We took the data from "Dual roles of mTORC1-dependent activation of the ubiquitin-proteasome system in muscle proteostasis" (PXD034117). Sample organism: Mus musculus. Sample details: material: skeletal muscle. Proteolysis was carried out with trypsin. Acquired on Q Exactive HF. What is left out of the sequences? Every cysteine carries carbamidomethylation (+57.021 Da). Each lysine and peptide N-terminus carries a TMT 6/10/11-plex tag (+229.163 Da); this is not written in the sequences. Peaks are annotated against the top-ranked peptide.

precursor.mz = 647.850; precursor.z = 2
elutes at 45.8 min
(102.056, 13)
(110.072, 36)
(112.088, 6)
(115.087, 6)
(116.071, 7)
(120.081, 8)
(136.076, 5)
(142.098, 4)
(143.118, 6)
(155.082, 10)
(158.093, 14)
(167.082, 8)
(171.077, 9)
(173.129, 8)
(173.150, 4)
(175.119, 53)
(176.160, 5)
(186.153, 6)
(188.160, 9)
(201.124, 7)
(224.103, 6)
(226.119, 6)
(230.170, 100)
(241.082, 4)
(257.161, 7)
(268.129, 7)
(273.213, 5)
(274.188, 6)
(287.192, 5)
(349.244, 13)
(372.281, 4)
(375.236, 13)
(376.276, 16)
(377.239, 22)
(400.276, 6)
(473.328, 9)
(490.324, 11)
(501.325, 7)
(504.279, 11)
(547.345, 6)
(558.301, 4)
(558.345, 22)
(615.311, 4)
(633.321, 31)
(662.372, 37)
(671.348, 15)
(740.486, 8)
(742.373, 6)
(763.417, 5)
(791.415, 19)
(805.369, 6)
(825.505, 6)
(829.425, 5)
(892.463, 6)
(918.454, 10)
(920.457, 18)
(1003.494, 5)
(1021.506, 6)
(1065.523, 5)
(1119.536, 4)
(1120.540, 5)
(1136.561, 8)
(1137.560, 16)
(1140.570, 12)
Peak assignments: {"y1+": 175.119, "y2+": 274.188, "y3+": 375.236, "y4+": 504.279, "y5+": 633.321, "y7+": 805.369, "y8+": 918.454, "b1+": 377.239, "b2+": 490.324, "b3+": 547.345, "b4+": 662.372, "b5+": 791.415, "b6+": 920.457, "b7+": 1021.506, "y1-NH3+": 158.093, "y2-NH3+": 257.161, "y5-H2O+": 615.311, "b7-H2O+": 1003.494, "a1+": 349.244, "a5+": 763.417, "a6+": 892.463, "imm(E)": 102.056, "imm(R-NH3)": 112.088, "imm(F)": 120.081, "intact tag": 230.170}
Peptide: FLGDEETVR
Confidence: 99%
Mods: only the fixed ones; Calculated monoisotopic mass: 1293.6768 Da; Backbone bonds with an ion: 8 of 8